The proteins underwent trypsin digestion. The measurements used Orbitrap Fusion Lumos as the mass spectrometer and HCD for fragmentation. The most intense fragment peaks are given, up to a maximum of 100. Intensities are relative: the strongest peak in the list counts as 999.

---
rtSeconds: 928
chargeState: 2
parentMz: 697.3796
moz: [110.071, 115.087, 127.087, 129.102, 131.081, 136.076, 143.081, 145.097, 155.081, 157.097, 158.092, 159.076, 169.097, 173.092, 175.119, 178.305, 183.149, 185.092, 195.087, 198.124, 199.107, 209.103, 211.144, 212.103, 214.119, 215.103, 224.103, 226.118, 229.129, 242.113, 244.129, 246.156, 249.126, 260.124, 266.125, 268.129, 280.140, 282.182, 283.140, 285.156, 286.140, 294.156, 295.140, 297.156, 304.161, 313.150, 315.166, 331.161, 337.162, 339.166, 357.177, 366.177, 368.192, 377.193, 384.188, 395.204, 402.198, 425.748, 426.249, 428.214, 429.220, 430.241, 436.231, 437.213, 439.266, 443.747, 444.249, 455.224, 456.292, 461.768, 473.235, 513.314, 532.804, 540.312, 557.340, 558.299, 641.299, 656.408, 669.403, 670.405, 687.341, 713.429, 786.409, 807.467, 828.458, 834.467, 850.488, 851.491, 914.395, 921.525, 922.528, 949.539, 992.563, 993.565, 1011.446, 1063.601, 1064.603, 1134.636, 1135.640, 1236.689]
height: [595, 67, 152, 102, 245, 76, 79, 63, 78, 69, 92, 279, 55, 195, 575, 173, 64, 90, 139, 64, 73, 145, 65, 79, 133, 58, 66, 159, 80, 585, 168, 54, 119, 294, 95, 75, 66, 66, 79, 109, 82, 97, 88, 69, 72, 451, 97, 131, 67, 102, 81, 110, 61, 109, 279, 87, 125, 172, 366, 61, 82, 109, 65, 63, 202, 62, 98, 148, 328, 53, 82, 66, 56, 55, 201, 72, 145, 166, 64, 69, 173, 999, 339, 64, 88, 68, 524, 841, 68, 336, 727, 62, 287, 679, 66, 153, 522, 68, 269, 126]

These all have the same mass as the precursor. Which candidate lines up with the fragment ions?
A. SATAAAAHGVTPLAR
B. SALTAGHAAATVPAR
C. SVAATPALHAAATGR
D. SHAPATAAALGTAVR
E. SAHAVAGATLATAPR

A.

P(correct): 99%
Peak identities:
- y1, 175.119
- y2, 246.156
- y4, 456.292
- y5, 557.340
- y6, 656.408
- y7, 713.429
- y8, 850.488
- y8^2+, 425.748
- y9, 921.525
- y10, 992.563
- y11, 1063.601
- y12, 1134.636
- b2, 159.076
- b3, 260.124
- b4, 331.161
- b5, 402.198
- b6, 473.235
- y1-17, 158.092
- y2-17, 229.129
- y4-17, 439.266
- y5-17, 540.312
- b3-18, 242.113
- b4-18, 313.150
- b5-18, 384.188
- b6-18, 455.224
- a2, 131.081
- int(AA-28), 115.087
- int(GV-28), 129.102
- int(AA), 143.081
- int(AT-28), 145.097
- int(AT-18), 155.081
- int(GV), 157.097
- int(AT), 173.092
- int(PL-28), 183.149
- int(HG), 195.087
- int(TP), 199.107
- int(AH), 209.103
- int(PL), 211.144
- int(AAA), 214.119
- int(ATA-18), 226.118
- int(ATA), 244.129
- int(AHG), 266.125
- int(AAH), 280.140
- int(PLA), 282.182
- int(AAAA), 285.156
- int(HGV), 294.156
- int(ATAA), 315.166
- int(AAHG), 337.162
- int(HGVT), 395.204
- H immonium, 110.071